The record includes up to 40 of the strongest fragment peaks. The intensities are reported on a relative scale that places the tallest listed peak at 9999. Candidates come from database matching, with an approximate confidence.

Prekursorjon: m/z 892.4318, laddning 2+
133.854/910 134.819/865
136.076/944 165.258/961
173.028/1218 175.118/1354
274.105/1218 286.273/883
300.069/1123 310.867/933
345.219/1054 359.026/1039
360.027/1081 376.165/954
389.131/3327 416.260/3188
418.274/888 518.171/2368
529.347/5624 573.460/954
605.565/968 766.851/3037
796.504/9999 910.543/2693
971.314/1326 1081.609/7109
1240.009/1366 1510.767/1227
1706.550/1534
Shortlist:
* TD(+57.02)DEGQGNNPAVIAAVR, probability 45%
* (+57.02)-TDDEGQGNNPAVIAAVR, probability 25%
* other, probability 30%
The doubt is over which residue is modified.
Explained peaks under the best match: 175.118 (y1+); 274.105 (b2+); 345.219 (y3+); 389.131 (b3+); 416.260 (y4+); 518.171 (b4+); 529.347 (y5+); 796.504 (y8+); 910.543 (y9+); 1081.609 (y11+); 1510.767 (y15+)

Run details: Material from Flavobacterium johnsoniae was analysed. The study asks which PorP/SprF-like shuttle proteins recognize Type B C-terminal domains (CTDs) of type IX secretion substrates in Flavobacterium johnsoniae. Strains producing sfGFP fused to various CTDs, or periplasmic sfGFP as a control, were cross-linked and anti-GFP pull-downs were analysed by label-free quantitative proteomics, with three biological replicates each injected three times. The sample: strain: CJ1827 (streptomycin-resistant derivative of ATCC 17061); material: cell lysate; medium: Casitone Yeast Extract (CYE); extract: anti-GFP co-immunoprecipitation after DSSO cross-linking. Enzyme used for proteolysis: trypsin. Instrument of acquisition: Q Exactive Plus. Charge deconvolution was applied to those fragments whose charge was readable.